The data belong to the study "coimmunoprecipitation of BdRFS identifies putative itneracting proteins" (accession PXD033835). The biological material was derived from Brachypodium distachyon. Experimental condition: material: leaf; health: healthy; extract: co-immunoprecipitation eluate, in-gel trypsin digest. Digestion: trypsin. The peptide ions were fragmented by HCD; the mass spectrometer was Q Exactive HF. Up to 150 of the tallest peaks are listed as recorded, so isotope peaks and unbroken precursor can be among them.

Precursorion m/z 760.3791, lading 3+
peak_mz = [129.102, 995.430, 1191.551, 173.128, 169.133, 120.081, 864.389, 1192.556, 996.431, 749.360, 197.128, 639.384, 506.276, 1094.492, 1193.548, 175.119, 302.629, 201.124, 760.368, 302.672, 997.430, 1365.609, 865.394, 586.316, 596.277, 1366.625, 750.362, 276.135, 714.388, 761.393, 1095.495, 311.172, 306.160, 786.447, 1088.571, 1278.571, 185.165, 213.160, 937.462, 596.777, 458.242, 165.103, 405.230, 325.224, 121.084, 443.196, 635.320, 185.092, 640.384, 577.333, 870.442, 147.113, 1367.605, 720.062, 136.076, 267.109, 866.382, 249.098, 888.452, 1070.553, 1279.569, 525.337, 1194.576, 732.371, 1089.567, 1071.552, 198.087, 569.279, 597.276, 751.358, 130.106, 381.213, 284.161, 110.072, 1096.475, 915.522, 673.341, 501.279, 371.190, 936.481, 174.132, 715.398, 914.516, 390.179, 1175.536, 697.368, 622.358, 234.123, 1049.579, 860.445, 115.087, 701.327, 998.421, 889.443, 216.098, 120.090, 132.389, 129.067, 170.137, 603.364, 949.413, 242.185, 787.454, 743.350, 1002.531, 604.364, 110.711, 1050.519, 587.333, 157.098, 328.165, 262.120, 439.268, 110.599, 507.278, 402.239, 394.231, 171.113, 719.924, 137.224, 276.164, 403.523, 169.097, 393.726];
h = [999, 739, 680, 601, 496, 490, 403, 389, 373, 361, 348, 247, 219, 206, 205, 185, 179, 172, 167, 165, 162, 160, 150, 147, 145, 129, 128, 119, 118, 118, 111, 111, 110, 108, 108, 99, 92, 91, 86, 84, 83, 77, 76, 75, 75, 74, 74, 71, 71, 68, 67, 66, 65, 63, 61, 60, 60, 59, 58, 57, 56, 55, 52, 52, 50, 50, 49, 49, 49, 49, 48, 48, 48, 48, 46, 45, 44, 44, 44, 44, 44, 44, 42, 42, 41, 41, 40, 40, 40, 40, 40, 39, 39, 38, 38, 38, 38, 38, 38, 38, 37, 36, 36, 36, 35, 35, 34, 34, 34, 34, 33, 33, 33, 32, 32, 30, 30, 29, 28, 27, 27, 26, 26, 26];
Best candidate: SIKPVNFQSSPVMDNETVMR
How sure: firm
PTMs: none
Calculated monoisotopic mass: 2278.1086 Da
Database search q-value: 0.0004
Taxon: Brachypodium distachyon
Order not shown by the fragments: S1-I2, K3-V5
Ions assigned: y(8) = 995.430, y(10) = 1191.551, a(2) = 173.128, int PV-CO = 169.133, Imm-F = 120.081, y(7) = 864.389, y(10) isotope = 1192.556, y(8) isotope = 996.431, y(6) = 749.360, int PV = 197.128, b(6) = 639.384, y(4) = 506.276, y(9) = 1094.492, y(1) = 175.119, b(2) = 201.124, y(8) 2nd isotope = 997.430, y(12) = 1365.609, y(7) isotope = 865.394, y(10)²⁺ = 596.277, y(6) isotope = 750.362, int FQ = 276.135, y(9) isotope = 1095.495, int PVN = 311.172, y(2) = 306.160, b(7) = 786.447, b(10) = 1088.571, y(11) = 1278.571, y(10)²⁺ isotope = 596.777, int PVNF = 458.242, y(3) = 405.230, int KPV = 325.224, Imm-F isotope = 121.084, int PVMD = 443.196, y(5) = 635.320, int SP = 185.092, b(6) isotope = 640.384, b(10)-H2O = 1070.553, y(11) isotope = 1279.569, b(5) = 525.337, b(10) isotope = 1089.567, b(10)-H2O isotope = 1071.552, int QS-H2O = 198.087, y(10)²⁺ 2nd isotope = 597.276, y(6) 2nd isotope = 751.358, int SPV = 284.161, b(8) isotope = 915.522, b(9)²⁺ = 501.279, int SSPV = 371.190, a(2) isotope = 174.132, b(8) = 914.516, int NFQ = 390.179, b(6)-NH3 = 622.358, int NF-CO = 234.123, int QS = 216.098, int PV-CO isotope = 170.137, int IK = 242.185, b(7) isotope = 787.454, int SP-CO = 157.098, int NF = 262.120, int KPVN = 439.268, y(4) isotope = 507.278, b(7)²⁺ = 393.726